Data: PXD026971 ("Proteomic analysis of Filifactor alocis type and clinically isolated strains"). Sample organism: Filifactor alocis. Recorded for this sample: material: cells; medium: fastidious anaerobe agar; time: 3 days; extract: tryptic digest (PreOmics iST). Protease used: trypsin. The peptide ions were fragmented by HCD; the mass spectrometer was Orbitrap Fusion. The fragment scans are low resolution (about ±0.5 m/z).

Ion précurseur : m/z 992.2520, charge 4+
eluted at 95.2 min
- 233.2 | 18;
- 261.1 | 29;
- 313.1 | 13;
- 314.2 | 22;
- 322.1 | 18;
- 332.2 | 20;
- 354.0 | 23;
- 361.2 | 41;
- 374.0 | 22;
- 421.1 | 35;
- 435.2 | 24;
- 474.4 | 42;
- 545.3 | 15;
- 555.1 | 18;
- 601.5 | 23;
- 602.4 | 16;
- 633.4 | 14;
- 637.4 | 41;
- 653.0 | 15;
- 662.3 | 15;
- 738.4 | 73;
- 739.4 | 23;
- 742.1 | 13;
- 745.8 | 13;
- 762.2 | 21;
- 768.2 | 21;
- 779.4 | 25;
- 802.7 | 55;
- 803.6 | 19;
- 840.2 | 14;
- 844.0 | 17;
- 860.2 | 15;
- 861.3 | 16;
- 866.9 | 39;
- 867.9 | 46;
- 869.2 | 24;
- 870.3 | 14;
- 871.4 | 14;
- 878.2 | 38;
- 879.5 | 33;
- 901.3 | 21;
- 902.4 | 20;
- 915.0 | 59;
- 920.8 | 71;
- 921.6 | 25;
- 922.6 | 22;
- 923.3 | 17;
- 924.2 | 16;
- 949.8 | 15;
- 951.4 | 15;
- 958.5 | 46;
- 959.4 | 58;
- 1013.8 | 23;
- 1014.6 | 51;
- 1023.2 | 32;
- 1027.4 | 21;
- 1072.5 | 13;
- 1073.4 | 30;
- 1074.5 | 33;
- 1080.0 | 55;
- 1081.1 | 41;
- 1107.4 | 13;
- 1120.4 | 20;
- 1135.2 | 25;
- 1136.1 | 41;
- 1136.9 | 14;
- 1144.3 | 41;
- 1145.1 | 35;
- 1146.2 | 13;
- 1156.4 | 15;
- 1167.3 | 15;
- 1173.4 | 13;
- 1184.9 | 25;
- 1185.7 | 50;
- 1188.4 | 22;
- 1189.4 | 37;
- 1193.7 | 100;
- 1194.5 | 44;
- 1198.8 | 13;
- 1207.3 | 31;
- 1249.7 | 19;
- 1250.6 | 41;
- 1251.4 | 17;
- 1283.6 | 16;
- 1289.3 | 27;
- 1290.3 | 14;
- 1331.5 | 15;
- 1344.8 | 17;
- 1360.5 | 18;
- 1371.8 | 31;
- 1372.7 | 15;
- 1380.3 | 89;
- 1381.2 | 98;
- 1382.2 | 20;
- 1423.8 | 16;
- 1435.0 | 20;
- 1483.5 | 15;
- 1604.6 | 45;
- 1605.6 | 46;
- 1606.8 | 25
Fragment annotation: y3+ (361.2), y4+ (474.4), y5+ (637.4), y6+ (738.4), y7+ (901.3), y8+ (958.5), y9+ (1073.4), y10+ (1188.4), y12+ (1360.5), y14+ (1604.6), y15++ (866.9), y18++ (1023.2), y19++ (1080.0), y20++ (1144.3), y21++ (1193.7), y22++ (1250.6), y23++ (1331.5), y24++ (1380.3), y24+++ (920.8), y25++ (1423.8), b4+ (421.1), b7+ (779.4), b11+ (1120.4), a3+ (322.1), y6+ M+1 (739.4), y14+ M+1 (1605.6)
Ranked matches:
1. VSYAINMVANGSPYIVQNQALKPFATDDGYTYLSVR (confidence 99%)
Formula: C179H273N45O55S
Precursor error: +3.0 ppm
Explained intensity: 37%
Bonds covered: 21 of 35
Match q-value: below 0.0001
Protein's organism: Filifactor alocis
Neutral mass: 3964.979 Da